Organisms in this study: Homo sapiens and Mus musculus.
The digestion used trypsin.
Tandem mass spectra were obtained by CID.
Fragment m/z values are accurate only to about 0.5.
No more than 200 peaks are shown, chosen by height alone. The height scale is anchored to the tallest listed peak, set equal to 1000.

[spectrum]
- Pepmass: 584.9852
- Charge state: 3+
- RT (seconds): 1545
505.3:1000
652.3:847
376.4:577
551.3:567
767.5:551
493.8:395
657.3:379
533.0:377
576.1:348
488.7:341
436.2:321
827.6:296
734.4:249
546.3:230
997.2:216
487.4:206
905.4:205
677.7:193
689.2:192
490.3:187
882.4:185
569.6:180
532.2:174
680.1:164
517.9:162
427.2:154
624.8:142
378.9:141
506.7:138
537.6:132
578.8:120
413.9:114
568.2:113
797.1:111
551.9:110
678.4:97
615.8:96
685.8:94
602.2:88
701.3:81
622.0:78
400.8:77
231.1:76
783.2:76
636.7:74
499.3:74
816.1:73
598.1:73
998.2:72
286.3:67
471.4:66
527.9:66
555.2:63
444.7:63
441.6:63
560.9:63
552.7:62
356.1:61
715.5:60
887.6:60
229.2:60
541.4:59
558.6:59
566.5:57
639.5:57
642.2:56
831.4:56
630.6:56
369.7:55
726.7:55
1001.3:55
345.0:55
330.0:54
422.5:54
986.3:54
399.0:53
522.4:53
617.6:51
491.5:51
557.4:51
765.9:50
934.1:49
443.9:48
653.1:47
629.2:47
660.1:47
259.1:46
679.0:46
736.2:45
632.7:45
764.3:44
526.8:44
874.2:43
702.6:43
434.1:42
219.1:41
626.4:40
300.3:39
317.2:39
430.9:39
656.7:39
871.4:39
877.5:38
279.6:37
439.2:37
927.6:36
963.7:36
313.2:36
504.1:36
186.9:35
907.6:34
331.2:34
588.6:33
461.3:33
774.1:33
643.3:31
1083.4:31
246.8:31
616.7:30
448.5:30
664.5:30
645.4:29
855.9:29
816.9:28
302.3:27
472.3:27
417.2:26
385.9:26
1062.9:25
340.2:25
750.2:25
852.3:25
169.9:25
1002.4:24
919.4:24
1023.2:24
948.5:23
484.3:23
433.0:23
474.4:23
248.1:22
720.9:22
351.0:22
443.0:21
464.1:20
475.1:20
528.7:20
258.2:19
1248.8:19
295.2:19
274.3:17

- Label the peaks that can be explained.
  376.4 → y1+
505.3 → y2+
652.3 → y3+
767.5 → y4+
882.4 → y5+
677.7 → y7++
734.4 → y8++
533.0 → y9+++
827.6 → y10++
286.3 → b3+
378.9 → b5++
436.2 → b6++
493.8 → b7++
551.3 → b8++
1248.8 → b9+
624.8 → b9++
689.2 → b10++
487.4 → y2-H2O+
427.2 → b6-H2O++
615.8 → b9-H2O++
258.2 → a3+
490.3 → y8+++ or y6-H2O++

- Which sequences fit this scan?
  * VGELK(+229.16)DDDFEK(+229.16) (0.99)

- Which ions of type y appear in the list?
  y1, y2, y3, y4, y5, y7, y8, y9 and y10.